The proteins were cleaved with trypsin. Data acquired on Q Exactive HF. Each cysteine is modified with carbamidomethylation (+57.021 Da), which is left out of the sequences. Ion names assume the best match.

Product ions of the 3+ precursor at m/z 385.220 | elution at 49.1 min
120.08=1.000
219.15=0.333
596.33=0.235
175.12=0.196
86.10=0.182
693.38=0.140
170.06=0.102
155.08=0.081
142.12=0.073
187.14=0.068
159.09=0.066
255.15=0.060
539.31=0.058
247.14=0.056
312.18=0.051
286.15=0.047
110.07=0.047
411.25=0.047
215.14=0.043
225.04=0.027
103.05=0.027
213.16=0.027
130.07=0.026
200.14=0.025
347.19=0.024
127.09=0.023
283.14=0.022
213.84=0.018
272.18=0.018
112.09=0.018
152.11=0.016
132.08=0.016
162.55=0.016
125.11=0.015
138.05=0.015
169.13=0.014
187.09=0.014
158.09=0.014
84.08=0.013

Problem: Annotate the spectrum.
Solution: 175.12 is y1 +R, 312.18 is y2 +H, 411.25 is y3 +V, 539.31 is y5 +GA, 596.33 is y6 +G, 693.38 is y7 +P, 347.19 is y7++, 247.14 is b2 +FV, 158.09 is y1-NH3, 219.15 is a2, 127.09 is internal PG-CO, 155.08 is internal PG, 187.14 is internal LT-CO, 213.16 is internal VL, 215.14 is internal LT, 283.14 is internal PGGA, 86.10 is imm L/I, 110.07 is imm H, 112.09 is imm R-NH3, 120.08 is imm F

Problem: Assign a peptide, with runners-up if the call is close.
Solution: FVLTPGGAVHR
Probability correct: 0.99

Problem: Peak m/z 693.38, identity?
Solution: m/z 693.38: y7, the last 7 residues (PGGAVHR), charge 1+.